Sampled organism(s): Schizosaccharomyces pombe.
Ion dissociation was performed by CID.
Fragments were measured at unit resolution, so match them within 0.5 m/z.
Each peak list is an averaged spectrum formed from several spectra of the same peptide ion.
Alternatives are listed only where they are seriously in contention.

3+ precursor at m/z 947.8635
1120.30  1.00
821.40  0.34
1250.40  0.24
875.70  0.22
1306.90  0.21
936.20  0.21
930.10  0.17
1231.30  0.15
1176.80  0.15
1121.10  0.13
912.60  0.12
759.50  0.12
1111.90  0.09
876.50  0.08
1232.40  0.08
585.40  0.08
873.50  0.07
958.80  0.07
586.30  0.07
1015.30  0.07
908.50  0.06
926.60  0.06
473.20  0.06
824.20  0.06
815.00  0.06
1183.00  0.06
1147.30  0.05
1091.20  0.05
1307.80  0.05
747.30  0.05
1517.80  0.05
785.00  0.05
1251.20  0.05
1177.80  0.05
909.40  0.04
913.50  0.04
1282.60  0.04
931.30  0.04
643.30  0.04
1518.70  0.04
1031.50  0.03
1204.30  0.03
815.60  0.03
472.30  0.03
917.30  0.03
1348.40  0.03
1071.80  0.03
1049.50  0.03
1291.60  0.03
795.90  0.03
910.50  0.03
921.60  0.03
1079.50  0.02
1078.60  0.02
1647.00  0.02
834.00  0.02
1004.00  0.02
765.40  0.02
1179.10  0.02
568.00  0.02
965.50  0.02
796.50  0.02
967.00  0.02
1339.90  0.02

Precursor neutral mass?
Applying (m/z − 1.00728) × 3 yields 2840.569 Da.

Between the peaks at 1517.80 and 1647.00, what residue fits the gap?
Between the peaks lies a gap of 129.20, matching glutamate (E), for which the residue mass is 129.04.

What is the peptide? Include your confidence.
QTIFLPLIGLVEPEELHPGDLIGVNK - 99%

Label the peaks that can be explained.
{"643.30": "y6", "912.60": "y9", "1049.50": "y10", "1517.80": "y14", "759.50": "y14²⁺", "1647.00": "y15", "824.20": "y15²⁺", "873.50": "y16²⁺", "930.10": "y17²⁺", "958.80": "y18²⁺", "1015.30": "y19²⁺", "1071.80": "y20²⁺", "1120.30": "y21²⁺", "1176.80": "y22²⁺", "1250.40": "y23²⁺", "1306.90": "y24²⁺", "926.60": "b8", "1031.50": "y10-H2O", "472.30": "b4-H2O", "473.20": "b4-NH3", "585.40": "b5-H2O", "908.50": "b8-H2O", "1078.60": "b10-H2O", "909.40": "b8-H2O isotope", "913.50": "y9 isotope", "1518.70": "y14 isotope"}

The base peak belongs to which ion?
m/z 1120.30 is identified as y21²⁺, representing the last 21 residues (PLIGLVEPEELHPGDLIGVNK), charge 2+.

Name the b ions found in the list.
b8.

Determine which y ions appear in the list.
y6, y9, y10, y14, y15, y16, y17, y18, y19, y20, y21, y22, y23 and y24.

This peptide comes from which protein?
26S proteasome regulatory subunit 6A (tbp1, O14126), residues 129 to 154.